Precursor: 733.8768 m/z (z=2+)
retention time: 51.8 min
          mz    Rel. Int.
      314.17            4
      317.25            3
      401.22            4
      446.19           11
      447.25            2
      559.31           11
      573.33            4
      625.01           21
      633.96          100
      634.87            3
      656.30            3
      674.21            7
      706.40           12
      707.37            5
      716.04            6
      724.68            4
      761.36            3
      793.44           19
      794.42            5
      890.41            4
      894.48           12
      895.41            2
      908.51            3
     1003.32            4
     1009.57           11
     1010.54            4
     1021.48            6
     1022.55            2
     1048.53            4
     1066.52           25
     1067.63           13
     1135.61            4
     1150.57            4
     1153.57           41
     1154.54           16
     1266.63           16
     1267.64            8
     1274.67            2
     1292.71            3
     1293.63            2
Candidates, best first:
#1 TVISGDTSFIEAAR: 99%
Calculated mass: 1465.7413 Da
Cleavages seen: 11 of 13
Protein's organism: Butyrivibrio fibrisolvens
Observed mass: 1465.739 Da
Marked peaks: 314.17 = b3; 317.25 = y3; 401.22 = b4; 446.19 = y4; 447.25 = y4 isotope; 559.31 = y5; 573.33 = b6; 625.01 = y12-H2O 2+; 633.96 = y12 2+; 656.30 = b7-H2O; 706.40 = y6; 707.37 = y6 isotope; 761.36 = b8; 793.44 = y7; 794.42 = y7 isotope; 890.41 = b9-H2O; 894.48 = y8; 895.41 = y8 isotope; 908.51 = b9; 1009.57 = y9; 1010.54 = y9 isotope; 1021.48 = b10; 1022.55 = b10 isotope; 1048.53 = y10-H2O; 1066.52 = y10; 1067.63 = y10 isotope; 1135.61 = y11-H2O; 1150.57 = b11; 1153.57 = y11; 1154.54 = y11 isotope; 1266.63 = y12; 1267.64 = y12 isotope; 1274.67 = b13-H2O; 1292.71 = b13; 1293.63 = b13 isotope

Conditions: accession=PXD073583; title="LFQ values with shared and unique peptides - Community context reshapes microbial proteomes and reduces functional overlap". Proteolytic enzyme: trypsin. MS/MS fragmentation: CID. The fragment scans are low resolution (about ±0.5 m/z).